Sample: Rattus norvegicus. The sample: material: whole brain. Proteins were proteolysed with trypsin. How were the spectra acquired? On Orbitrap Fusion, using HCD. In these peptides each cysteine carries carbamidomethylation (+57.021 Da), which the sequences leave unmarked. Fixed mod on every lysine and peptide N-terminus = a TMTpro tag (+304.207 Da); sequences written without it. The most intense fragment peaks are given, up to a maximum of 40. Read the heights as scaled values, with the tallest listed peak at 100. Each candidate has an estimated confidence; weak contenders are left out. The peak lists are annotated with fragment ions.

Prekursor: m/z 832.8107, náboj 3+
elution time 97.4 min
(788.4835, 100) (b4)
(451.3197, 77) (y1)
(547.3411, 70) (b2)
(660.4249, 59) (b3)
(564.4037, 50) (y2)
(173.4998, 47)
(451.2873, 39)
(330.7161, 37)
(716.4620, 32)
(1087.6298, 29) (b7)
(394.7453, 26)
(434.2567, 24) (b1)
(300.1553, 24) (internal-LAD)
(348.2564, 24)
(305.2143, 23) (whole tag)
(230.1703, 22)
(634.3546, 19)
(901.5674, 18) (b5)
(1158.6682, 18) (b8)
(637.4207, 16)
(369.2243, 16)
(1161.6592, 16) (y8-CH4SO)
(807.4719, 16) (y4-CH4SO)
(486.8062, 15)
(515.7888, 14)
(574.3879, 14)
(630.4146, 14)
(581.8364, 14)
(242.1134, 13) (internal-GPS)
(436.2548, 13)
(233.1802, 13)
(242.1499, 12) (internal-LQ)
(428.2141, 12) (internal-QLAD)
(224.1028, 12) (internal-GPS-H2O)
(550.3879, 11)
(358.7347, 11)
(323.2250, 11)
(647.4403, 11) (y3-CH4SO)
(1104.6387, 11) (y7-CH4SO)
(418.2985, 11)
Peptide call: ELLQLADALGPSICM(+15.99)LK - highly likely
Mods: oxidation on M15
Chemical formula: C98[13C]14H192N22[15N]4O32S2
Error: +4.6 ppm
Share of listed intensity explained: 59%
Bond coverage: 9 of 16
Species: Rattus norvegicus
Order taken from the database: A6-D7, L9-M15